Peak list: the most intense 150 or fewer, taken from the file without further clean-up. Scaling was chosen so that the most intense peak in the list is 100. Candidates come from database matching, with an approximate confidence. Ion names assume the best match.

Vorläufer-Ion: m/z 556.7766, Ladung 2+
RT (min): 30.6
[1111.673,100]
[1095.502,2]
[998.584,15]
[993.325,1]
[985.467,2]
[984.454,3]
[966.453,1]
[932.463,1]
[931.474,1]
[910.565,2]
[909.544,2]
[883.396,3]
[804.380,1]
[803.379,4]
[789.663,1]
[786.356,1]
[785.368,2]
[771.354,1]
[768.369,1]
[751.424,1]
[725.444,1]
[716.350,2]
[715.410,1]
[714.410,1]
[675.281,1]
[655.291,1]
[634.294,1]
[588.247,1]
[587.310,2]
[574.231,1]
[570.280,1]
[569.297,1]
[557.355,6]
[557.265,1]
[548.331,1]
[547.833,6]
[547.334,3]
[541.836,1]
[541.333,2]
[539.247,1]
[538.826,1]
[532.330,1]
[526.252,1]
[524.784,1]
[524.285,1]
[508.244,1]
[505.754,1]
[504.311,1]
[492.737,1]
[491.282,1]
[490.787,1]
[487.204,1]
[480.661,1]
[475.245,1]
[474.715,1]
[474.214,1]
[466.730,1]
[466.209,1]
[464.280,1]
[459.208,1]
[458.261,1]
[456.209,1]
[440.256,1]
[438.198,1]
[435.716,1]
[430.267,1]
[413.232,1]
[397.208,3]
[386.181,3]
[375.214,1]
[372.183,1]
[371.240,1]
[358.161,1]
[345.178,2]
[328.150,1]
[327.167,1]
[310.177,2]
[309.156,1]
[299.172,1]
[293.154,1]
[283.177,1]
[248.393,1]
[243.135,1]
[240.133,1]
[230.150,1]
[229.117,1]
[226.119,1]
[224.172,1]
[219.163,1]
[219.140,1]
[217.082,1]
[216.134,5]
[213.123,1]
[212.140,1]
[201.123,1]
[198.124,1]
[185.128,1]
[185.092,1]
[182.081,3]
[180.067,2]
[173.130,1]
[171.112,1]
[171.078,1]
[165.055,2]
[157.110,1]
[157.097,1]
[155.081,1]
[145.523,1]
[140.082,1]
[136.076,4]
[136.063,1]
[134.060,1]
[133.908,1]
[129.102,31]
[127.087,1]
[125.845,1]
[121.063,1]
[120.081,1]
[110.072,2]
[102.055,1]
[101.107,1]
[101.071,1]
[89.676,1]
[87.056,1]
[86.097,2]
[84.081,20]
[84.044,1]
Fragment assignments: imm. K-NH3 at 84.081; imm. Y at 136.076; b7 at 803.379; y1 at 182.081; y8 at 984.454; y3 at 397.208; y7 at 883.396; y2 at 310.177; imm. L/I at 86.097; b5 at 587.310; b3 at 345.178; b6 at 716.350; b7-H2O at 785.368; y6 at 768.369; imm. E-H2O at 84.044; y5 at 655.291; b2 at 230.150; b4 at 458.261; a1 at 101.107; y4 at 526.252; b3-H2O at 327.167; b8 at 931.474; imm. E at 102.055; y8-H2O at 966.453; y5++ at 328.150; b7-NH3 at 786.356; a4 at 430.267; y8++ at 492.737; b5-NH3 at 570.280; b2-H2O at 212.140; b2-NH3 at 213.123; b4-H2O at 440.256; y4-H2O at 508.244; b5-H2O at 569.297; y2-NH3 at 293.154; b7 iso1 at 804.380
Possible peptides: {"KTDIEESKY": 0.90}
Modified residues: none
Bond coverage: 8 of 8
Source protein: Homer protein homolog 2 (HOMER2, Q9NSB8)
Position in protein: 309-317
Organism: Homo sapiens
Measured neutral mass: 1111.539 Da
Order taken from the database: none

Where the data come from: Origin (species): Homo sapiens. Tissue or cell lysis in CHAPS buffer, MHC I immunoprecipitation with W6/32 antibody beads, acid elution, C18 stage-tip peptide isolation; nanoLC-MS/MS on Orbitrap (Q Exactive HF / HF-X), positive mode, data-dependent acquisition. Experimental condition: extract: MHC class I immunoprecipitated peptides. Undigested sample; no protease applied.